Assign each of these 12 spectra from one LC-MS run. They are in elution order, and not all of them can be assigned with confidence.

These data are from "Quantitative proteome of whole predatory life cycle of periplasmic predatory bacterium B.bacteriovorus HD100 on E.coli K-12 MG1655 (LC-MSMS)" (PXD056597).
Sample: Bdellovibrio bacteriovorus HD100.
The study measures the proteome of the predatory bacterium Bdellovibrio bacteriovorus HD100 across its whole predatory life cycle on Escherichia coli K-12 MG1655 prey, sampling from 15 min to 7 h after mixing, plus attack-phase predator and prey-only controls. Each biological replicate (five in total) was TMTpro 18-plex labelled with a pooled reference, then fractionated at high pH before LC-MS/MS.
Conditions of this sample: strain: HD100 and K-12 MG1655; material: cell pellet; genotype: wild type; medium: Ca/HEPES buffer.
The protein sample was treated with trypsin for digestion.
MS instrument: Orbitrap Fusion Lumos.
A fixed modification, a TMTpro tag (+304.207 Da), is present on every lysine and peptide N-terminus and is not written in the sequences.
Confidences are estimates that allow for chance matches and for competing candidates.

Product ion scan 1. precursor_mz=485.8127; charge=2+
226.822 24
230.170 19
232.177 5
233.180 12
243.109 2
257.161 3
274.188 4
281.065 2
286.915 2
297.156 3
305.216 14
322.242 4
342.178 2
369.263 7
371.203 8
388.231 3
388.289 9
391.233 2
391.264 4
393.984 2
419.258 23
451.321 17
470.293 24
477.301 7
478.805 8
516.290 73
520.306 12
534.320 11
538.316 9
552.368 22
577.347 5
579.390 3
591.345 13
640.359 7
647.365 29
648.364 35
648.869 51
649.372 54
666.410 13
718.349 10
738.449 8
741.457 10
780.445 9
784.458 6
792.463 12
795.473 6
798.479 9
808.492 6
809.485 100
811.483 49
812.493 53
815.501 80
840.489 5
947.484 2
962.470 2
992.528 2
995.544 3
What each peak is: no assignments
Match: unassigned
Observed mass: 969.611 Da

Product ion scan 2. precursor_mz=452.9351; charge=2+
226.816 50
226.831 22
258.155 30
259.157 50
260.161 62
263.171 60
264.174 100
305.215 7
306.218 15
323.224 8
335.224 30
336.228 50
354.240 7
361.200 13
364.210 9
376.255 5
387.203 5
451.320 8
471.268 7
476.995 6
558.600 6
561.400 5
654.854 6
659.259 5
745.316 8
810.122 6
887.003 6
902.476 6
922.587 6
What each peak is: no assignments
Match: not identified
Observed mass: 903.856 Da

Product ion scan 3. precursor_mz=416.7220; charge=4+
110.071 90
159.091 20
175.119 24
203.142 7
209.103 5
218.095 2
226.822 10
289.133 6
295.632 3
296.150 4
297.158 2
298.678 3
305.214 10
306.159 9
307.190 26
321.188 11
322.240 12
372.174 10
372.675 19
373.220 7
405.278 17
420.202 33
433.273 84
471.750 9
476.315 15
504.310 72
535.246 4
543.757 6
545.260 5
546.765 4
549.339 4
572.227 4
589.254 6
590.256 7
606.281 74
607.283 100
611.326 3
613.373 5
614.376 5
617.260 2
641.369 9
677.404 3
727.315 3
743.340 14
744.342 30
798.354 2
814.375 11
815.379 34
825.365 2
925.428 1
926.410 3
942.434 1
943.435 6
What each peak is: no assignments
Match: none found
Observed mass: 1662.859 Da
Part of the spectrum fits: QAHWNMR, 3+, precursor 416.22. Ions: 175.119 = y1 | 306.159 = y2 | 420.202 = y3 | 504.310 = b2 | 606.281 = y4 | 641.369 = b3 | 743.340 = y5 | 814.375 = y6

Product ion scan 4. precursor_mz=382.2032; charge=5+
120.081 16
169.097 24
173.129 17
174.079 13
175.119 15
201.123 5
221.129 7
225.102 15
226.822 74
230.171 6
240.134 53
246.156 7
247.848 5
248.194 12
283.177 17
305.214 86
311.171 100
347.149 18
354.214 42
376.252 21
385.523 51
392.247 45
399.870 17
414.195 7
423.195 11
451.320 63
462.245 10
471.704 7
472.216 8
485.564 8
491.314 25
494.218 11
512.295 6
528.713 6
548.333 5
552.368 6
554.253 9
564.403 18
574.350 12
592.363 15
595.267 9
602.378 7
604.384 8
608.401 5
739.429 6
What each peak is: no assignments
Match: no confident match
Observed mass: 1905.980 Da

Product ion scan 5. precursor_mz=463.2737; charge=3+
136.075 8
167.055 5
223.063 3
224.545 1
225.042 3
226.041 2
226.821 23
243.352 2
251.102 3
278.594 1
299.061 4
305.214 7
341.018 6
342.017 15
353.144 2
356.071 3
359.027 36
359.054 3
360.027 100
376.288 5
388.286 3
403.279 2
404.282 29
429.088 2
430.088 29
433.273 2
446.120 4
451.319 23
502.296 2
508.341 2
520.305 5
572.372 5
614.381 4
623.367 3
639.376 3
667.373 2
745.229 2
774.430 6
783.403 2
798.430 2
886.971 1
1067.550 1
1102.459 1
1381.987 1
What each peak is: 451.319 = y1 | 614.381 = y2 | 404.282 = b1 | 572.372 = b3 | 774.430 = b5 | 798.430 = y4-H2O | 376.288 = a1 | 136.075 = imm. Y | 305.214 = cleaved tag
Match: VPASDYK
Chance of being right: 0.60
Also possible: another sequence or form [0.40]
Observed mass: 1386.799 Da

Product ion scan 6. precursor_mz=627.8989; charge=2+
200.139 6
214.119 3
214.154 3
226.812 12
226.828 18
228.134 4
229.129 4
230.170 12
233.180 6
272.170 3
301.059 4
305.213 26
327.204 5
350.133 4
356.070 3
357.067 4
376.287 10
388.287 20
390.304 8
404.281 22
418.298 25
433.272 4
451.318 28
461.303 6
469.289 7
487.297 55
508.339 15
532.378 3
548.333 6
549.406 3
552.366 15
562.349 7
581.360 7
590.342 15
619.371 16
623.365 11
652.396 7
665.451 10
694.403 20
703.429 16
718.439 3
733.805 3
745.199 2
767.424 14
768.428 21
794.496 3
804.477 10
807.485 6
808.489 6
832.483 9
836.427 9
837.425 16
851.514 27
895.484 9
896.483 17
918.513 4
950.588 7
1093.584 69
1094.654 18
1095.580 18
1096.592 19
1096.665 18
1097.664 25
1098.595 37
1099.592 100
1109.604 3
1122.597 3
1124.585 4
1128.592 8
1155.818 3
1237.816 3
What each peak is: no assignments
Match: no confident match
Observed mass: 1253.783 Da
Part of the spectrum fits: IYADQLAR, 2+, precursor 627.36. Ions: 487.297 = y4 | 581.360 = b2 | 652.396 = b3 | 767.424 = b4 | 836.427 = y7 | 895.484 = b5

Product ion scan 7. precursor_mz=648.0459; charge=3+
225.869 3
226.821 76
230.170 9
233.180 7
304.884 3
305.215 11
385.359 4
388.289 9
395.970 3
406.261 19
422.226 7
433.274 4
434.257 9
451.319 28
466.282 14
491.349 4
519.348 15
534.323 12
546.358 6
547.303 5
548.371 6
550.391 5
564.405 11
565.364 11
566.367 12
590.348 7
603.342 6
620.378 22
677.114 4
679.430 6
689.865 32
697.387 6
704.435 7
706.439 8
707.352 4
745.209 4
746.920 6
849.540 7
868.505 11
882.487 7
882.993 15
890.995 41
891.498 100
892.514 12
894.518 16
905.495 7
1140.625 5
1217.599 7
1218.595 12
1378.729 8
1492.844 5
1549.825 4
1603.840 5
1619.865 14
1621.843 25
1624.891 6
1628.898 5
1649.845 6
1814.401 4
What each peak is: 451.319 = y1 | 564.405 = y2 | 849.540 = y4 | 433.274 = b1 | 546.358 = b2 | 1378.729 = b9 | 689.865 = b9++ | 547.303 = y6-H2O++ | 1492.844 = y10-NH3 | 746.920 = y10-NH3++ | 305.215 = cleaved tag
Match: QLATIM[+15.9949]DREIK
Chance of being right: 0.30
Also possible: another sequence or form [0.70]
Observed mass: 1941.116 Da

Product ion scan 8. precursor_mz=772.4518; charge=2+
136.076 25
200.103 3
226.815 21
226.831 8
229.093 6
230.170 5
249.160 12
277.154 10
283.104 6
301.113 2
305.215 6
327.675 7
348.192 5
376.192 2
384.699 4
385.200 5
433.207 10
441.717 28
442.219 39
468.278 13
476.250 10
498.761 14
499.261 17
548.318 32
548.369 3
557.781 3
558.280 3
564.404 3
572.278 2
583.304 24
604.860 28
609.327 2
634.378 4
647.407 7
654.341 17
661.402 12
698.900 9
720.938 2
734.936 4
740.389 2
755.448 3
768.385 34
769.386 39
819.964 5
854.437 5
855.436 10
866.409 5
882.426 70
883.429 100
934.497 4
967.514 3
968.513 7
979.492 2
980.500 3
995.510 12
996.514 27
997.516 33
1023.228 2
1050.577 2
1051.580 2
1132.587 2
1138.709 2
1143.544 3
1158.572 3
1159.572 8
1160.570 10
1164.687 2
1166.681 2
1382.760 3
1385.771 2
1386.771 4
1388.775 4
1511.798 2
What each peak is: no assignments
Match: none found
Observed mass: 1542.889 Da

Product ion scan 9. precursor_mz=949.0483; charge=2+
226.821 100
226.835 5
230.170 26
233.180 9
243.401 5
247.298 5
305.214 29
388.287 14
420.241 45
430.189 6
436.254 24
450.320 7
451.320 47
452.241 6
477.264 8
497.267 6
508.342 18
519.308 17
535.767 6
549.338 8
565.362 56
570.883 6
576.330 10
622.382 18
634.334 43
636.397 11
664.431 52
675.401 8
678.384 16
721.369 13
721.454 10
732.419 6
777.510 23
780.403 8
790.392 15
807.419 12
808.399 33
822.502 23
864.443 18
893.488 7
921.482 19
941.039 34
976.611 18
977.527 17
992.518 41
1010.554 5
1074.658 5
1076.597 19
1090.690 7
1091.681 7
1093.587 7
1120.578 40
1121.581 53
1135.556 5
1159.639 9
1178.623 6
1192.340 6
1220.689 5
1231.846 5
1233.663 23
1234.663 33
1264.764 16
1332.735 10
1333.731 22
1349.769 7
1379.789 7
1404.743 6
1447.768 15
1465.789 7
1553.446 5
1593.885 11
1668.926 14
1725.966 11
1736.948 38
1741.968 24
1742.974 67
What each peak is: 451.320 = y1 | 565.362 = y2 | 664.431 = y3 | 777.510 = y4 | 976.611 = y6 | 420.241 = b1 | 519.308 = b2 | 634.334 = b3 | 721.369 = b4 | 808.399 = b5 | 921.482 = b6 | 992.518 = b7 | 1120.578 = b8 | 1233.663 = b9 | 1332.735 = b10 | 790.392 = b5-H2O | 780.403 = a5 | 893.488 = a6 | 305.214 = cleaved tag | 1121.581 = b8 isotope | 1234.663 = b9 isotope
Match: DVDSSIAQIVNK
Chance of being right: 0.99
Also possible: none found
PTMs: only the fixed ones | Chemical formula: C70[13C]14H143N17[15N]4O27 | Intensity explained: 45% | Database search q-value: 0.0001 | Observed mass: 1896.082 Da

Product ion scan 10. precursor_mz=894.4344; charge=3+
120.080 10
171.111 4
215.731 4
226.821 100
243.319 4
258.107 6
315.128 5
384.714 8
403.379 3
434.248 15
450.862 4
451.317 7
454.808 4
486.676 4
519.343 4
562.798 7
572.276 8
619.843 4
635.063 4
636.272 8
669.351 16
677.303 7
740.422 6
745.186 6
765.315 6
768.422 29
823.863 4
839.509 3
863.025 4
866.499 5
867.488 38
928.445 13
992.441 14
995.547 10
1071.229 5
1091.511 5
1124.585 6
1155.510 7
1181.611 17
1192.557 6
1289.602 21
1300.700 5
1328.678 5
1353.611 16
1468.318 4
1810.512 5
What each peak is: no assignments
Match: not identified
Observed mass: 2680.281 Da

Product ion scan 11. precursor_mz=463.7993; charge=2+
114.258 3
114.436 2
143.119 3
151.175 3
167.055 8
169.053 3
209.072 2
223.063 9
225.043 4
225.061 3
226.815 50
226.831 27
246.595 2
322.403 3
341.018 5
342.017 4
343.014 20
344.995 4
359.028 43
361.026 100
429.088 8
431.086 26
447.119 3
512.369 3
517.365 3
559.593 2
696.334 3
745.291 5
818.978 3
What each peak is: no assignments
Match: no confident match
Observed mass: 925.584 Da

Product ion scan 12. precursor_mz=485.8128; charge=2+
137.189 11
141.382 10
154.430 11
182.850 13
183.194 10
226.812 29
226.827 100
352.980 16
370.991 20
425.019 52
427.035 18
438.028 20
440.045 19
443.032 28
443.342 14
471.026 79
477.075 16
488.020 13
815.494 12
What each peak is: no assignments
Match: no confident match
Observed mass: 969.611 Da